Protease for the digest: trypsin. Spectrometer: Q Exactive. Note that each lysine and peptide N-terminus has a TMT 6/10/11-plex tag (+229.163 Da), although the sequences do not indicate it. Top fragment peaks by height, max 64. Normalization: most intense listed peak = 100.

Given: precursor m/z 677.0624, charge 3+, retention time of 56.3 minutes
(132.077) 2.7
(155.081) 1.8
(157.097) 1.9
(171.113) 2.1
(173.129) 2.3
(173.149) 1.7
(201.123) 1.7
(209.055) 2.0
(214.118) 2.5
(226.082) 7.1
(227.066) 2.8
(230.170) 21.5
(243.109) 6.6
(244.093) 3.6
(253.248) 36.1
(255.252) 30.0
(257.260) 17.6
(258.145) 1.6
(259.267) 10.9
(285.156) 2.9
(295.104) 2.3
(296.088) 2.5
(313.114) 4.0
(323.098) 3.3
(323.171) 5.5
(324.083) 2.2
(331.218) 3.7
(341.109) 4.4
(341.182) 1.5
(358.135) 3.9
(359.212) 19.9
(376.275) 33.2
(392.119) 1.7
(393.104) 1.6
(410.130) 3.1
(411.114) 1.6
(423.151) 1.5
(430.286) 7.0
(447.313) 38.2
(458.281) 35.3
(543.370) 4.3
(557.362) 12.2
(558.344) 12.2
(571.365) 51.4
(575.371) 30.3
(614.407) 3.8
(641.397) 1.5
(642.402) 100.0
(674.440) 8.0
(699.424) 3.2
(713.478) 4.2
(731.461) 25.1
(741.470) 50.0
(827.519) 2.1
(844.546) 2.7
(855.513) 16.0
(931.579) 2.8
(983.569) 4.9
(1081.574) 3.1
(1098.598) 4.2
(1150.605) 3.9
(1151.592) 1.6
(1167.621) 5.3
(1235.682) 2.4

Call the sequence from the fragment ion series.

The precursor m/z of 677.0624 at charge 3+ translates to a neutral mass of 2028.165 Da.

Here is the y series, read from the C-terminus and starting from water plus a proton (19.018):
y1 376.275: +357.257 = K(+229.16)
y2 447.313: +71.038 = A
y3 575.371: +128.058 = Q
y4 674.440: +99.069 = V
y5 731.461: +57.021 = G
y6 844.546: +113.085 = L/I
y7 931.579: +87.033 = S
MH+ exceeds the last y ion by 1097.59, corresponding to an unassigned stretch

b fragments, read from the N-terminus, starting with one proton (1.007):
b1 359.212: +358.205 = E with the terminal +229.16
b2 458.281: +99.069 = V
b3 571.365: +113.084 = L/I
b4 642.402: +71.037 = A
b5 741.470: +99.068 = V
b6 855.513: +114.043 = N
b7 983.569: +128.056 = Q
b8 1098.598: +115.029 = D

It matches EVIAVNQDSLGVQAK, which is 2028.162 Da by calculation. The ladders do not distinguish L from I.

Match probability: 99%
Peak labels: 157.097: int. GV, 171.113: int. AV, 173.129: int. SL-CO, 201.123: int. SL, 214.118: int. VN, 230.170: intact tag, 243.109: int. NQ, 244.093: int. QD, 258.145: int. SLG, 285.156: int. AVN, 331.218: a1, 358.135: int. NQD, 359.212: b1, 376.275: y1, 430.286: a2, 447.313: y2, 458.281: b2, 543.370: a3, 557.362: y3-H2O, 558.344: y3-NH3, 571.365: b3, 575.371: y3, 614.407: a4, 642.402: b4, 674.440: y4, 713.478: a5, 731.461: y5, 741.470: b5, 827.519: y6-NH3, 844.546: y6, 855.513: b6, 931.579: y7, 983.569: b7, 1081.574: b8-NH3, 1098.598: b8, 1167.621: b9-H2O